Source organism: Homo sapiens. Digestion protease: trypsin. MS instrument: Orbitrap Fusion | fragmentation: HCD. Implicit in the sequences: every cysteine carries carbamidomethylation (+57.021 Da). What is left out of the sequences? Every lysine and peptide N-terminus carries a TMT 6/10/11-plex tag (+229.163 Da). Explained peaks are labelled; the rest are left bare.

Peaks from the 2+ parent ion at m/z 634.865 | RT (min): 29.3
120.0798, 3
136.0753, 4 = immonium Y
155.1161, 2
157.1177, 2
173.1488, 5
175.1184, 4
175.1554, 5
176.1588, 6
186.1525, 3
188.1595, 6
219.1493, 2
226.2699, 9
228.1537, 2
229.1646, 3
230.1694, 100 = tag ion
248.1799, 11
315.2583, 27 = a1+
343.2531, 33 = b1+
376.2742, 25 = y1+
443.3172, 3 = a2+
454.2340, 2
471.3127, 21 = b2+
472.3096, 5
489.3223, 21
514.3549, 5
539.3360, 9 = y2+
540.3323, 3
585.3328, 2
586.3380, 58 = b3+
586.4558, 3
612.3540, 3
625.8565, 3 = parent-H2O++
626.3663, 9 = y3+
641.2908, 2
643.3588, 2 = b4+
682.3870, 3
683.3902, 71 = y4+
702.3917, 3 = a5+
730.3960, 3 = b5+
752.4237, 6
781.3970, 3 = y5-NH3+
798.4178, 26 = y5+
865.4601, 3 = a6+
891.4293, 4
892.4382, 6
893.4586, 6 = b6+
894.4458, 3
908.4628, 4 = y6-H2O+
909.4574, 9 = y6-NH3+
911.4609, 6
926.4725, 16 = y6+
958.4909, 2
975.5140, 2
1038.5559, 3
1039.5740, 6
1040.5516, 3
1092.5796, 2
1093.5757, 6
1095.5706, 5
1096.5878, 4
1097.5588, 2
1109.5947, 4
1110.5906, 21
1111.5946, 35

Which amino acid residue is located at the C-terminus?
The residue is lysine (K).

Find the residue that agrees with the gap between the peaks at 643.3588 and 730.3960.
The match is serine (S): gap 87.0372, residue mass 87.0320.

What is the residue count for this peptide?
Residues: 7.

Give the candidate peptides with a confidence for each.
IQN(+0.98)GSYK
Probability correct: 0.99
Close rivals: none close

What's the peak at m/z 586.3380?
At m/z 586.3380: b3+, corresponding to the first 3 residues (IQN), charge 1+.